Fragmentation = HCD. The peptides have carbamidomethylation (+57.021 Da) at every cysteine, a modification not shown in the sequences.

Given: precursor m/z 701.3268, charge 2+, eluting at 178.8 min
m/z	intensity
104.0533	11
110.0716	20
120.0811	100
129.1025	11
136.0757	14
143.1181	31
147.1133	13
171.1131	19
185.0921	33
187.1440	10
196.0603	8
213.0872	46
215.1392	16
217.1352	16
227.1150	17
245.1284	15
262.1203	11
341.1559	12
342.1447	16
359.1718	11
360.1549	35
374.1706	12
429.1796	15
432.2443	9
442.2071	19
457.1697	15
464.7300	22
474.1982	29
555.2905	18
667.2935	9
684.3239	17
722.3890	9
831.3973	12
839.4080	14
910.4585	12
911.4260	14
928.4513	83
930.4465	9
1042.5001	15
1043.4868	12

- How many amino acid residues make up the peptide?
  Residues: 12.

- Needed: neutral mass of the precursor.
  1400.639 Da; that is (m/z − 1.00728) times 2.

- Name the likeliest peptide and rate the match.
  DPFNPFELTNHA
Match probability: 0.99

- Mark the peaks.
  110.07 imm H, 120.08 imm F, 185.09 a2, 187.14 internal LT-CO, 213.09 b2, 215.14 internal LT, 217.14 internal PF-CO, 227.12 y2, 245.13 internal PF, 262.12 internal FN, 341.16 y3, 342.14 b3-H2O, 359.17 internal PFN, 360.15 b3, 374.17 internal PFE, 442.21 y4, 457.17 b4-NH3, 464.73 y8++, 474.20 b4, 555.29 y5, 667.29 y6-NH3, 684.32 y6, 831.40 y7, 910.46 y8-H2O, 911.43 y8-NH3, 928.45 y8, 1042.50 y9, 1043.49 b9-H2O

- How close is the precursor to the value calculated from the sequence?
  The error is +2.1 ppm relative to the theoretical m/z of 701.3253.

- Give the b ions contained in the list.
  b2, b3 and b4.